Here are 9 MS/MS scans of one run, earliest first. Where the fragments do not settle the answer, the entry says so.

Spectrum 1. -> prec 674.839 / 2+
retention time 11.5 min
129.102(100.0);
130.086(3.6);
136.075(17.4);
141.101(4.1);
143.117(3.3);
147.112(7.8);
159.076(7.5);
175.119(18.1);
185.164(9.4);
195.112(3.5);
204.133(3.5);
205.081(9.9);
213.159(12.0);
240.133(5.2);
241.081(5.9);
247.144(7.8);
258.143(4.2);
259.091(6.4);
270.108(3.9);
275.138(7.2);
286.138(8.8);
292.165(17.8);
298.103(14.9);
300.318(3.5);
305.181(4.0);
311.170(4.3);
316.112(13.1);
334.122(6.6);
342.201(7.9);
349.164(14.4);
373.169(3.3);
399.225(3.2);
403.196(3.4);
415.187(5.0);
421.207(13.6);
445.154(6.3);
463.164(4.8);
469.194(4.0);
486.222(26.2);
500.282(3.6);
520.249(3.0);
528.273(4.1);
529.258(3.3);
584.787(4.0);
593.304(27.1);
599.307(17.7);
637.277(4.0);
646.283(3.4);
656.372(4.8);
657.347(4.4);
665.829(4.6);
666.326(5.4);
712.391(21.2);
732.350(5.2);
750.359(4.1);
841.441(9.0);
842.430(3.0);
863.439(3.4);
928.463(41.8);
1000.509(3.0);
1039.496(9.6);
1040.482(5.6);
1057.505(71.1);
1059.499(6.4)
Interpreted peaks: 1057.505 [y8]; 928.463 [y7]; 593.304 [y9 2+]; 486.222 [y3]; 712.391 [y5]; 175.119 [y1]; 292.165 [b2]; 599.307 [y4]; 136.075 [imm Y]; 349.164 [y2]; 421.207 [b3]; 1039.496 [y8-H2O]; 841.441 [y6]; 275.138 [b2-NH3]; 1040.482 [y8-NH3]; 666.326 [prec-NH3 2+]; 240.133 [internal-KE-H2O]; 732.350 [b6-H2O]; 665.829 [prec-H2O 2+]; 258.143 [internal-KE]; 750.359 [b6]; 469.194 [y3-NH3]; 584.787 [y9-NH3 2+]; 637.277 [b5]; 403.196 [b3-H2O]; 529.258 [y8 2+]; 520.249 [y8-H2O 2+]; 1000.509 [b8]
Hits:
- YKESELIHC[+71.0371]R (probable, 90%)
Modifications: propionamide on C9 | Intensity explained: 55% | Source protein: Chlorophyll a-b binding protein 6, chloroplastic (LHCA1, Q01667) | Residues: 83-92 | Order not fixed by the main ion series: none

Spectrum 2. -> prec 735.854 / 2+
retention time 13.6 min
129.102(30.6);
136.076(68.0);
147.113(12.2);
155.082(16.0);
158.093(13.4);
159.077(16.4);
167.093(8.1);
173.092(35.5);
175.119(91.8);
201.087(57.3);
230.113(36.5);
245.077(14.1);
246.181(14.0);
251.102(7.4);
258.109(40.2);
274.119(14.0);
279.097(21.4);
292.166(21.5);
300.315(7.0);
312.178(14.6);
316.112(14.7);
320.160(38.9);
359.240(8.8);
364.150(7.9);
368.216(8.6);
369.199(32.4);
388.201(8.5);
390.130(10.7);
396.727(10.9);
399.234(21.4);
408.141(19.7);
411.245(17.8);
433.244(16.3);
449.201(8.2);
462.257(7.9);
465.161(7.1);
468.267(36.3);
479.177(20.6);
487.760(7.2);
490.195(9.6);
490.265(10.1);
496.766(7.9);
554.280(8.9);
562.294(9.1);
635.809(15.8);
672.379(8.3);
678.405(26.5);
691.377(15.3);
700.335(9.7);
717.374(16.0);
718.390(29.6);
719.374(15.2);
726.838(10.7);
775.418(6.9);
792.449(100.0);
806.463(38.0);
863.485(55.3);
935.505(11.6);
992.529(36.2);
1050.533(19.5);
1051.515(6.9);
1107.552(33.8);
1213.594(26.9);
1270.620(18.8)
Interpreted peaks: 792.449 [y7]; 175.119 [y1]; 136.076 [imm Y]; 201.087 [b2]; 863.485 [y8]; 258.109 [internal-EAG]; 468.267 [y3]; 992.529 [y9]; 173.092 [a2]; 1107.552 [y10]; 369.199 [y2]; 279.097 [internal-YD]; 479.177 [b4]; 408.141 [internal-EYD]; 1270.620 [y11]; 155.082 [internal-GP]; 635.809 [y11 2+]; 316.112 [internal-DEA]; 245.077 [internal-DE]; 158.093 [y1-NH3]; 396.727 [y7 2+]; 390.130 [internal-EYD-H2O]; 700.335 [y12 2+]; 554.280 [y10 2+]; 368.216 [y6 2+]; 364.150 [b3]; 496.766 [y9 2+]; 251.102 [internal-YD-CO]; 487.760 [y9-H2O 2+]; 775.418 [y7-NH3]
Hits:
- AEYDEAGPGIVH[+57.0215]R (uncertain, 60%)

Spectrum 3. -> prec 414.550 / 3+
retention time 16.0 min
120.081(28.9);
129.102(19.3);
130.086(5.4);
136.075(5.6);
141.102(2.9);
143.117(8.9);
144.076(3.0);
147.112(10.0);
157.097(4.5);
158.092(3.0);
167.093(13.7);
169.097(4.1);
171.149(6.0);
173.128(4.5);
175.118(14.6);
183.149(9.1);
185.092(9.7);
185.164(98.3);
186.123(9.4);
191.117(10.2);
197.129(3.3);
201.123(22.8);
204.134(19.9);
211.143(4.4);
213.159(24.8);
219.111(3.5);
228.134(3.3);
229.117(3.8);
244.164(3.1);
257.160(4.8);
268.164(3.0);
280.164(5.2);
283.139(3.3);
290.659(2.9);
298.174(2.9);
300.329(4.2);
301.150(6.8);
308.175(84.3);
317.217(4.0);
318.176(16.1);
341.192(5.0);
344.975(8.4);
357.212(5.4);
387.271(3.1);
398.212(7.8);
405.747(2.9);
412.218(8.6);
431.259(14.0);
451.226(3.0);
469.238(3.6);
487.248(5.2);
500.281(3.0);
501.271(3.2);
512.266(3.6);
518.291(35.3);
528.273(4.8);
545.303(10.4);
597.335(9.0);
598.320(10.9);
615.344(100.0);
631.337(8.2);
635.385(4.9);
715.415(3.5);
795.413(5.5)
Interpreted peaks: 120.081 [imm F]; 175.118 [y1]; 191.117 [a2]; 398.212 [y7 2+]; 795.413 [y7]; 341.192 [y5 2+]; 512.266 [y9 2+]; 219.111 [b2]; 158.092 [y1-NH3]
Hits:
- AFDLGGH[+57.0215]QIAR (outside chance, 25%)

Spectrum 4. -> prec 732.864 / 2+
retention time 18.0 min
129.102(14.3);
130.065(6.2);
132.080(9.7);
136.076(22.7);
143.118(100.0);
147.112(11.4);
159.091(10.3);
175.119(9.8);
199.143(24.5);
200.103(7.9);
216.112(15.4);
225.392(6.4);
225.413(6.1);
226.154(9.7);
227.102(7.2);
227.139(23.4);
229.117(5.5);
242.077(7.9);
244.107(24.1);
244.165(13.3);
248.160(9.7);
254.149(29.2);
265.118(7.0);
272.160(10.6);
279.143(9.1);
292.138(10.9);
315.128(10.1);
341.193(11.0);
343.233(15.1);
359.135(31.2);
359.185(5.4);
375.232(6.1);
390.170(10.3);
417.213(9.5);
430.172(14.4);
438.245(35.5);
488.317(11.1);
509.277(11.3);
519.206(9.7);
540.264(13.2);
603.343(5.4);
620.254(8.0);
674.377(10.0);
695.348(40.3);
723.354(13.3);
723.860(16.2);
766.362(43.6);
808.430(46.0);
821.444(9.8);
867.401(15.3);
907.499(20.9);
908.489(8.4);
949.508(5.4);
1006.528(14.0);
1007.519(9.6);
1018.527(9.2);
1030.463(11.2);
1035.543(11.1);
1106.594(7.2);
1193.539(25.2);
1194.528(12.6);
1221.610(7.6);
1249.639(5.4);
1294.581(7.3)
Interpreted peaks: 808.430 [y7]; 695.348 [y6]; 438.245 [y3]; 359.135 [b3]; 244.107 [b2]; 907.499 [y8]; 723.860 [prec-H2O 2+]; 216.112 [a2]; 430.172 [b4]; 129.102 [y1-H2O]; 147.112 [y1]; 509.277 [y4]; 341.193 [y2]; 159.091 [imm W]; 315.128 [internal-DAQ]; 1018.527 [y9-NH3]; 1221.610 [y11]; 1106.594 [y10]
Hits:
- GWDAQVLGEAPH[+57.0215]K (probable, 90%)
Modifications: carbamidomethylation on H12 | Intensity explained: 35% | Order not fixed by the main ion series: G1-W2, G8-E9

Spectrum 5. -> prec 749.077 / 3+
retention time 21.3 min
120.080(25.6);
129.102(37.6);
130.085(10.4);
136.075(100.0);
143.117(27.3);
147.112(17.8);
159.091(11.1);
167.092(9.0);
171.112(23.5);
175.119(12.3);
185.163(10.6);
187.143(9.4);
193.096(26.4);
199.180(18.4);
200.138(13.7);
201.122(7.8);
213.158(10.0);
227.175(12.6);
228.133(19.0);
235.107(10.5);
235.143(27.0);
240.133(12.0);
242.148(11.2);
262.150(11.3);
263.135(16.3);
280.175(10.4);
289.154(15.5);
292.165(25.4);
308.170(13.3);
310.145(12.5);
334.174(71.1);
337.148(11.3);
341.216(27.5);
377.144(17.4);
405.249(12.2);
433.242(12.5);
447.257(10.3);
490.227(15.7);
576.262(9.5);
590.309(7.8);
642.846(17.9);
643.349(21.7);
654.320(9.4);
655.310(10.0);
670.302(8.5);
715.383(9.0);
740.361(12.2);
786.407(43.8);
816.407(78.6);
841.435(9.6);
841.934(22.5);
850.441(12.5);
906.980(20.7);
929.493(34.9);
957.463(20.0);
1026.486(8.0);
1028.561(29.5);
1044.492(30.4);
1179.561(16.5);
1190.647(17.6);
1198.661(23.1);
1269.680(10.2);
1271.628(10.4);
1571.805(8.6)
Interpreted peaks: 136.075 [imm Y]; 816.407 [y6]; 334.174 [b3]; 786.407 [y15 2+]; 129.102 [y1-H2O]; 929.493 [y7]; 1028.561 [y8]; 341.216 [internal-VLQ]; 143.117 [a2]; 235.143 [internal-YV-CO]; 171.112 [b2]; 1198.661 [y10]; 841.934 [y16-NH3 2+]; 906.980 [y17 2+]; 147.112 [y1]; 263.135 [internal-YV]; 850.441 [y16 2+]; 433.242 [b4]; 405.249 [a4]; 242.148 [internal-LQ]; 185.163 [internal-VL-CO]; 235.107 [internal-AY]; 130.085 [y1-NH3]; 447.257 [internal-AYVL]; 1269.680 [y11]; 213.158 [internal-VL]; 841.435 [y16-H2O 2+]; 1571.805 [y15]; 670.302 [internal-PEKE[+57.0215]E]; 590.309 [y4]
Hits:
- VAYVLQGSGTAGIVLPEKE[+57.0215]EK (outside chance, 35%)
- VAYVLQGSGTAGIVLPEKEE[+57.0215]K (outside chance, 35%)
Same sequence; the site is what is uncertain.

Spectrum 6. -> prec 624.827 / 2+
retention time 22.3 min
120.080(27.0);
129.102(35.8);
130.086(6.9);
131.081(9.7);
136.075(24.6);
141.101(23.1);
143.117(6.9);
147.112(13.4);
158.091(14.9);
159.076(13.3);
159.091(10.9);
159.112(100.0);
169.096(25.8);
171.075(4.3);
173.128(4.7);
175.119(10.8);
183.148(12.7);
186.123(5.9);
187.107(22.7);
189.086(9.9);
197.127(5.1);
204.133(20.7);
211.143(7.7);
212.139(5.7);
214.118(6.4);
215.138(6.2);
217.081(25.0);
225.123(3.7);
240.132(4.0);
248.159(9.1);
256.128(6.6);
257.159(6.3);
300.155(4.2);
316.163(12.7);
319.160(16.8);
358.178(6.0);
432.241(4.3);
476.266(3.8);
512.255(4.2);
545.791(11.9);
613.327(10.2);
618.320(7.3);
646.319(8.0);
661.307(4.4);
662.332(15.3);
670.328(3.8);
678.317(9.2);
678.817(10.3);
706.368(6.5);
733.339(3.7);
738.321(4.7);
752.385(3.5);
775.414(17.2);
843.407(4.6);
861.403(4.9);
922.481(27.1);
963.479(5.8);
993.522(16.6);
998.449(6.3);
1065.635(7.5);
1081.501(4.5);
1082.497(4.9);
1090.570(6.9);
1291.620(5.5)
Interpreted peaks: 129.102 [y1-H2O]; 922.481 [y7]; 120.080 [imm F]; 775.414 [y6]; 993.522 [y8]; 662.332 [y5]; 147.112 [y1]; 159.076 [b2]; 316.163 [internal-PAF]; 545.791 [y9 2+]; 131.081 [a2]; 248.159 [y2]; 130.086 [y1-NH3]; 1090.570 [y9]; 256.128 [b3]; 240.132 [internal-APA]; 476.266 [y4]
Hits:
- SAPAFIE[+57.0215]LDTK (favoured, 65%)
- SAPAFIELD[+57.0215]TK (outside chance, 10%)
Same sequence; the site is what is uncertain.

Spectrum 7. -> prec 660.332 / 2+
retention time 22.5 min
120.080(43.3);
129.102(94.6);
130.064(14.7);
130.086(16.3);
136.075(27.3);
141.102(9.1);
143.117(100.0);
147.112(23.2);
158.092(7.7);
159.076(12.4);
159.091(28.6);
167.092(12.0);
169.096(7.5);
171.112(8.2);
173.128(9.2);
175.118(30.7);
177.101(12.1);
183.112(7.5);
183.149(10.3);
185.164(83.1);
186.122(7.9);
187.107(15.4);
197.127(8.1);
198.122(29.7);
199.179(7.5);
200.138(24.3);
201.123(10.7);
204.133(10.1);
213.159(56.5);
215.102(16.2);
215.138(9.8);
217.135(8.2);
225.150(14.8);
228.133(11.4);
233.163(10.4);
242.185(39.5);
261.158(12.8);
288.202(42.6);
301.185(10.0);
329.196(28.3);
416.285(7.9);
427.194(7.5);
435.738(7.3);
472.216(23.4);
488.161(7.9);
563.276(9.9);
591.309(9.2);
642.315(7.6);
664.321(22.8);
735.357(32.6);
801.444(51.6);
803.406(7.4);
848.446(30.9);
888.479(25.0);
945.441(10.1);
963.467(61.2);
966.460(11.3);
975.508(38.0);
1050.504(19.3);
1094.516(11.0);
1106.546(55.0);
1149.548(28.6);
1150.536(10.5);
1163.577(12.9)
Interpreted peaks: 143.117 [a1]; 963.467 [y9]; 735.357 [y7]; 848.446 [y8]; 175.118 [y1]; 1149.548 [y10]; 159.091 [imm W]; 329.196 [a2]; 472.216 [b3]; 664.321 [y6]; 563.276 [y5]; 171.112 [b1]; 158.092 [y1-NH3]
Hits:
- [+57.0215]-LWDLATGETTR (probable, 90%)
Modifications: carbamidomethylation on the N-terminus | Intensity explained: 29% | Order not fixed by the main ion series: G7-T10

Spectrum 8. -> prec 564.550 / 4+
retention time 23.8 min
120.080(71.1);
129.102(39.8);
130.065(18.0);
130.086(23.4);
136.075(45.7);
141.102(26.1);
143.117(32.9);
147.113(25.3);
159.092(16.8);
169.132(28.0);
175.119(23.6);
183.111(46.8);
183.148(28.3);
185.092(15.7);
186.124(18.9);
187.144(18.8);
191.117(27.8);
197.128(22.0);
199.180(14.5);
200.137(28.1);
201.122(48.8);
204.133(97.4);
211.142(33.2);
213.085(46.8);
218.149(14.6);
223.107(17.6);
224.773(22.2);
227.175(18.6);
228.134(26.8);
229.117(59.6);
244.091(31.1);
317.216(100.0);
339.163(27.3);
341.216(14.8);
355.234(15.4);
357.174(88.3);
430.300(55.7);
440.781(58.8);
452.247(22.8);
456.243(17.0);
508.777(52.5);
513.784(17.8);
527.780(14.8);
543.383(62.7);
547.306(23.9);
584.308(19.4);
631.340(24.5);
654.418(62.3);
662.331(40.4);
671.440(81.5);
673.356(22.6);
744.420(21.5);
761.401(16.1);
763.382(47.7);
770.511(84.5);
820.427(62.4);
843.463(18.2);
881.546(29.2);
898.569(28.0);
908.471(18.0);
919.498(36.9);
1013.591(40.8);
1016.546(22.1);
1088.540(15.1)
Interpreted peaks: 120.080 [imm F]; 201.122 [y2-NH3]; 763.382 [y7]; 136.075 [imm Y]; 662.331 [y6]; 129.102 [y1-H2O]; 200.137 [y2-H2O]; 147.113 [y1]; 547.306 [y5]; 130.086 [y1-NH3]; 673.356 [b5-H2O]; 186.124 [b1]; 1088.540 [y10]; 527.780 [b8 2+]; 218.149 [y2]
Hits:
- [+57.0215]-KKFETLSYLPDLTDSELAK (outside chance, 30%)

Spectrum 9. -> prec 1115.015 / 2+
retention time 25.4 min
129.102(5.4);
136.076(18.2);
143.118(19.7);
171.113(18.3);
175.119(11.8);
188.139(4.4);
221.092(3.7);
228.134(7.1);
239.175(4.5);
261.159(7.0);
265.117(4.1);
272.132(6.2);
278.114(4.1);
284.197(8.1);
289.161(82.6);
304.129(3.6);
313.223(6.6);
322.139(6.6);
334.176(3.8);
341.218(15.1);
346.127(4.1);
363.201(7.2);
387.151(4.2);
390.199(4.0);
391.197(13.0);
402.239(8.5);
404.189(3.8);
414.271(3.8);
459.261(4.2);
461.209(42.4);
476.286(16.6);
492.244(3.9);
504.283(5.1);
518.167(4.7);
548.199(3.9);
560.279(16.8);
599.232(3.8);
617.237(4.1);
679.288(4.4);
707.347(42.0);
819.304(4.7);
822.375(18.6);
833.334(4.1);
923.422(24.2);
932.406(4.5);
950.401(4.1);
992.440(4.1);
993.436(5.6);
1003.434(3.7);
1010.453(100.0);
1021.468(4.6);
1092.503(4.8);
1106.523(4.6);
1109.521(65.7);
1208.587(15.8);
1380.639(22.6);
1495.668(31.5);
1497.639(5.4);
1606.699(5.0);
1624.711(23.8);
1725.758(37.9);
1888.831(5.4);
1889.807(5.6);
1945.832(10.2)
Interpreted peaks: 1010.453 [y9]; 289.161 [y2]; 1109.521 [y10]; 461.209 [y4]; 707.347 [y6]; 1725.758 [y15]; 1495.668 [y13]; 923.422 [y8]; 1624.711 [y14]; 1380.639 [y12]; 143.118 [a2]; 822.375 [y7]; 171.113 [b2]; 136.076 [imm Y]; 560.279 [y5]; 476.286 [a5]; 1208.587 [y11]; 341.218 [b4]; 175.119 [y1]; 1945.832 [y17]; 284.197 [b3]; 322.139 [internal-GYT]; 313.223 [a4]; 272.132 [y2-NH3]; 993.436 [y9-NH3]; 1888.831 [y16]; 504.283 [b5]; 1606.699 [y14-H2O]; 1092.503 [y10-NH3]; 387.151 [internal-DD[+57.0215]V]; 265.117 [internal-YT]; 346.127 [internal-TED]; 992.440 [y9-H2O]; 404.189 [y3]; 334.176 [internal-LGY]; 1003.434 [b9-H2O]; 221.092 [internal-GY]; 304.129 [internal-GYT-H2O]
Hits:
- GILGYTEDD[+57.0215]VVSTDFVGDNR (probable, 90%)
Modifications: carbamidomethylation on D9 | Intensity explained: 84% | Order not fixed by the main ion series: G1-I2

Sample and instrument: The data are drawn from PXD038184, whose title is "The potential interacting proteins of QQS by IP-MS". The sample comes from Arabidopsis thaliana. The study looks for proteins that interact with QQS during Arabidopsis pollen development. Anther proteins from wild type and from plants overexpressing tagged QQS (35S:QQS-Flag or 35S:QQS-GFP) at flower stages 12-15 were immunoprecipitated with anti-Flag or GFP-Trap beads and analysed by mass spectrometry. Experimental condition: material: anthers; time: flower stage 12-15; extract: immunoprecipitate. Proteins were proteolysed with trypsin. Precursors were fragmented using HCD; instrument: LTQ.